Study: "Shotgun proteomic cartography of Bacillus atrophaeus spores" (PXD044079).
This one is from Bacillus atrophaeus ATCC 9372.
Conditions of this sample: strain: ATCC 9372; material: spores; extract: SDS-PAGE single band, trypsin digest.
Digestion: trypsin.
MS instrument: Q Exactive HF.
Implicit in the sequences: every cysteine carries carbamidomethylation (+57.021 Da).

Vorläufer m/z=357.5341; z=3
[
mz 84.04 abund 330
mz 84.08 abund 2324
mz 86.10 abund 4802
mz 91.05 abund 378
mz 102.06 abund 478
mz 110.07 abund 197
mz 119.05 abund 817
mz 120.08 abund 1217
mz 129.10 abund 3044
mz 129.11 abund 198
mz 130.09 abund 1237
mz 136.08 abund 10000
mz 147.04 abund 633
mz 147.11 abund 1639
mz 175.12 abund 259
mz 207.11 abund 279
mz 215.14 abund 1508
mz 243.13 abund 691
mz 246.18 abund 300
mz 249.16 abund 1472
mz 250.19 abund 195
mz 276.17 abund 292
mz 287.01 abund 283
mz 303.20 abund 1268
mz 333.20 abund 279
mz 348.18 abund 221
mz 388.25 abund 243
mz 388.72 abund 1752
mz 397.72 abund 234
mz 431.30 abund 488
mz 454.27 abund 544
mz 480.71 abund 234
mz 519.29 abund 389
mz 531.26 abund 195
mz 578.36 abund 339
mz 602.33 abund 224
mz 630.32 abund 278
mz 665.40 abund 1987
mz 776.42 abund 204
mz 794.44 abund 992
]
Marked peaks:
| m/z | ion |
|---|---|
| 147.11 | y1 +K |
| 246.18 | y2 +V |
| 303.20 | y3 +G |
| 431.30 | y4 +K |
| 578.36 | y5 +F |
| 665.40 | y6 +S |
| 333.20 | y6^2 |
| 794.44 | y7 +E |
| 397.72 | y7^2 |
| 454.27 | y8^2 +L |
| 129.10 | y1-H2O |
| 130.09 | y1-NH3 |
| 776.42 | y7-H2O |
| 388.72 | y7-H2O^2 |
| 249.16 | a2 |
| 215.14 | LE-CO internal |
| 243.13 | LE internal |
| 276.17 | FK internal |
| 84.04 | imm. E-H2O |
| 84.08 | imm. K-NH3 |
| 86.10 | imm. L/I |
| 102.06 | imm. E |
| 120.08 | imm. F |
| 136.08 | imm. Y |
Rank 1: YLESFKGVK - 99%
Modifications: none; Chemical formula: C51H79N11O14; Theoretical neutral mass: 1069.5808 Da; Error: -0.3 ppm; Share of listed intensity explained: 88%; Cleavages seen: 8 of 8; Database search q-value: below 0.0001; Protein match: DNA polymerase I (polA, A0ABN3ZCW4); Residues: 743-751; Protein's organism: Bacillus atrophaeus; Residues whose order the peaks leave open: none